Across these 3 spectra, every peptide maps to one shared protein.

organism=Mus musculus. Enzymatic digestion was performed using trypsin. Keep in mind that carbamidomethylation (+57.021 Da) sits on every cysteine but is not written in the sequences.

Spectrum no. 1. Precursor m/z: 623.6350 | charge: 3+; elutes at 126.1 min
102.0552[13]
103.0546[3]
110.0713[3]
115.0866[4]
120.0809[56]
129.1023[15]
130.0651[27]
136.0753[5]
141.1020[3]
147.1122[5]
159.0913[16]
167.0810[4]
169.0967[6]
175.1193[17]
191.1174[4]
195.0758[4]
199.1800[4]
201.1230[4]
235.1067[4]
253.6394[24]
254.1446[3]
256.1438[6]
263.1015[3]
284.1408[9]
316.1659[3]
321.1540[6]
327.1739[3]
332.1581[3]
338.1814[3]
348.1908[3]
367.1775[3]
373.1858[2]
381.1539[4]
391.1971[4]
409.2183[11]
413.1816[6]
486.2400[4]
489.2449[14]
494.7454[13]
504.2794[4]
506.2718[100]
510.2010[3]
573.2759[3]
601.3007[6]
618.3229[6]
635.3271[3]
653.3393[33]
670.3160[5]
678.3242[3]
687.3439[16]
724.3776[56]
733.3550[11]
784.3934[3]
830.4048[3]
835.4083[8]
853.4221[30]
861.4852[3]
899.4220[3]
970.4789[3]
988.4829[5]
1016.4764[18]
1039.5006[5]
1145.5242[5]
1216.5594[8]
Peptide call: KFDLNS(fo)PWEAFPAYR (confidence 0.90)
Explained peaks:
102.0552 → imm(E)
120.0809 → imm(F)
136.0753 → imm(Y)
141.1020 → internal-PA-CO
159.0913 → imm(W)
169.0967 → internal-PA
175.1193 → y(1)
235.1067 → internal-AY
253.6394 → y(4) 2+
256.1438 → internal-PW-CO
263.1015 → internal-FD
284.1408 → internal-PW
316.1659 → internal-AFP
321.1540 → y(2)-NH3
327.1739 → y(5) 2+
332.1581 → internal-PAY
338.1814 → y(2)
367.1775 → b(6) 2+
373.1858 → b(3)-H2O
391.1971 → b(3)
409.2183 → y(3)
413.1816 → internal-PWE
489.2449 → y(4)-NH3
504.2794 → b(4)
506.2718 → y(4)
601.3007 → b(5)-NH3
618.3229 → b(5)
653.3393 → y(5)
724.3776 → y(6)
733.3550 → b(6)
830.4048 → b(7)
835.4083 → y(7)-H2O
853.4221 → y(7)
988.4829 → a(8)
1016.4764 → b(8)
1039.5006 → y(8)
1145.5242 → b(9)
1216.5594 → b(10)

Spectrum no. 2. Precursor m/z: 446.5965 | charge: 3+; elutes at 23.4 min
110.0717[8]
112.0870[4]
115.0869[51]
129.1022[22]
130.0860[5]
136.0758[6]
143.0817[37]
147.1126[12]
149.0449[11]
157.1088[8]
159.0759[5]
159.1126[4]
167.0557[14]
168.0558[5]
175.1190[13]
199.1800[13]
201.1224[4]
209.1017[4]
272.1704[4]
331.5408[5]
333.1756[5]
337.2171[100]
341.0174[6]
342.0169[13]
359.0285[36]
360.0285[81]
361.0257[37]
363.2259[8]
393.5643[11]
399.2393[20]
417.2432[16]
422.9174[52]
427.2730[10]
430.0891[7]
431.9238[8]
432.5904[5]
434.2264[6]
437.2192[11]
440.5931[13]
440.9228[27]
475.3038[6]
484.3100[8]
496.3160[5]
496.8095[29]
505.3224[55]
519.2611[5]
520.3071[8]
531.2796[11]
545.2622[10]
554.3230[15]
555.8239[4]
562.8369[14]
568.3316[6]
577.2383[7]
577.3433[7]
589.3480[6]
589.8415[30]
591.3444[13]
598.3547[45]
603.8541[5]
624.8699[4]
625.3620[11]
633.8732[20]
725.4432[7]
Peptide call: AAADKRPTVRPR (confidence 0.99)
Explained peaks:
112.0870 → imm(R-NH3)
115.0869 → a(2)
143.0817 → b(2)
157.1088 → y(1)-H2O
175.1190 → y(1)
272.1704 → y(2)
363.2259 → y(6) 2+
399.2393 → y(10) 3+
422.9174 → y(11) 3+
440.5931 → prec-H2O 3+
440.9228 → prec-NH3 3+
496.3160 → y(8)-H2O 2+
496.8095 → y(8)-NH3 2+
505.3224 → y(8) 2+
554.3230 → y(9)-NH3 2+
562.8369 → y(9) 2+
589.3480 → y(10)-H2O 2+
589.8415 → y(10)-NH3 2+
598.3547 → y(10) 2+
624.8699 → y(11)-H2O 2+
625.3620 → y(11)-NH3 2+
633.8732 → y(11) 2+
725.4432 → y(6)

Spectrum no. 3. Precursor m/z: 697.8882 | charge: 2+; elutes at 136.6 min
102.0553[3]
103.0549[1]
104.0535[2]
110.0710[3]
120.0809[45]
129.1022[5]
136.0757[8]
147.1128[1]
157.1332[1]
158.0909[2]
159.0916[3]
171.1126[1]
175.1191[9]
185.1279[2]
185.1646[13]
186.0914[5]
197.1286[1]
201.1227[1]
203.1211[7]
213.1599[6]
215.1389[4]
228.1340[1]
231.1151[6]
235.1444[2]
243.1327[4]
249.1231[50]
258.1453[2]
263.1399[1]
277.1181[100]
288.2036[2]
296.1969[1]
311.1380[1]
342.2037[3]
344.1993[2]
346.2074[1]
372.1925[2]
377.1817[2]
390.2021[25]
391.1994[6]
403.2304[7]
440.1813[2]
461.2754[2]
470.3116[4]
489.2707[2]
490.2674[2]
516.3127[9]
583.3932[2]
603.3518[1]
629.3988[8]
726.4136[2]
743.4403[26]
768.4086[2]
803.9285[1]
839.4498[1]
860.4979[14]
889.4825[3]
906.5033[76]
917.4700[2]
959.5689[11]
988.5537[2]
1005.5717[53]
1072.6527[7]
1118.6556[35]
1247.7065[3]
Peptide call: FEIVYNLLS(fo)LR (confidence 0.90)
Explained peaks:
102.0553 → imm(E)
120.0809 → imm(F)
136.0757 → imm(Y)
158.0909 → y(1)-NH3
175.1191 → y(1)
185.1646 → internal-IV-CO
213.1599 → internal-IV
215.1389 → internal-EI-CO
228.1340 → internal-NL
235.1444 → internal-VY-CO
243.1327 → internal-EI
249.1231 → a(2)
263.1399 → internal-VY
277.1181 → b(2)
288.2036 → y(2)
342.2037 → internal-EIV
372.1925 → b(3)-H2O
377.1817 → internal-VYN
390.2021 → b(3)
391.1994 → internal-YNL
403.2304 → y(3)
461.2754 → a(4)
489.2707 → b(4)
490.2674 → internal-IVYN
516.3127 → y(4)
629.3988 → y(5)
726.4136 → y(6)-NH3
743.4403 → y(6)
889.4825 → y(7)-NH3
906.5033 → y(7)
988.5537 → y(8)-NH3
1005.5717 → y(8)
1118.6556 → y(9)
1247.7065 → y(10)

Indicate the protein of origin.
NADH dehydrogenase [ubiquinone] iron-sulfur protein 3, mitochondrial (Ndufs3, Q9DCT2).

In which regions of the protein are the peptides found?
AAADKRPTVRPR (38-49), FEIVYNLLSLR (125-135), KFDLNSPWEAFPAYR (231-245).

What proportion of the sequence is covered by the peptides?
Covered: 38 of 263 residues = 14%.